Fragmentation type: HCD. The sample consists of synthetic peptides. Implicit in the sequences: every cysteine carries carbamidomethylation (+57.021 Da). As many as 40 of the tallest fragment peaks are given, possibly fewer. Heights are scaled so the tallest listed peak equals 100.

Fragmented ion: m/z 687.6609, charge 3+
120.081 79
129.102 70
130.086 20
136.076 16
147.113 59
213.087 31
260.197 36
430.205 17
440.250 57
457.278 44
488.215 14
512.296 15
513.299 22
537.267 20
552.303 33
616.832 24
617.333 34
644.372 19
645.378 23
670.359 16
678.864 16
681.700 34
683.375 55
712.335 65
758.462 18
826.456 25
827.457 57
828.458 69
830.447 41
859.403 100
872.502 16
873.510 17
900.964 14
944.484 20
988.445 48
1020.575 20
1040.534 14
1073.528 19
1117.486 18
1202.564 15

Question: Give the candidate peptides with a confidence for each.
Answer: KTLNPEFNEEFCYEIK
How sure: 99%

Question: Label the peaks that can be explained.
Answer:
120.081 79 Imm-F
129.102 70 y1-H2O+
130.086 20 y1-NH3+
136.076 16 Imm-Y
147.113 59 y1+
213.087 31 unknown
260.197 36 y2+
430.205 17 y6++
440.250 57 b4-NH3+
457.278 44 b4+
488.215 14 int. NPEF
512.296 15 unknown
513.299 22 unknown
537.267 20 b9++
552.303 33 y4+
616.832 24 unknown
617.333 34 unknown
644.372 19 unknown
645.378 23 unknown
670.359 16 unknown
678.864 16 unknown
681.700 34 unknown
683.375 55 b6+
712.335 65 y5+
758.462 18 unknown
826.456 25 unknown
827.457 57 unknown
828.458 69 unknown
830.447 41 b7+
859.403 100 y6+
872.502 16 unknown
873.510 17 unknown
900.964 14 unknown
944.484 20 b8+
988.445 48 y7+
1020.575 20 unknown
1040.534 14 unknown
1073.528 19 b9+
1117.486 18 y8+
1202.564 15 b10+

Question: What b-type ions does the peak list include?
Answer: b4, b6, b7, b8, b9 and b10.

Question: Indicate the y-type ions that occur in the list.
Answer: y1, y2, y4, y5, y6, y7 and y8.

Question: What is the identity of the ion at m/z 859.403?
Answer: m/z 859.403 is assigned as y6+, that is, the last 6 residues (FCYEIK), charge 1+.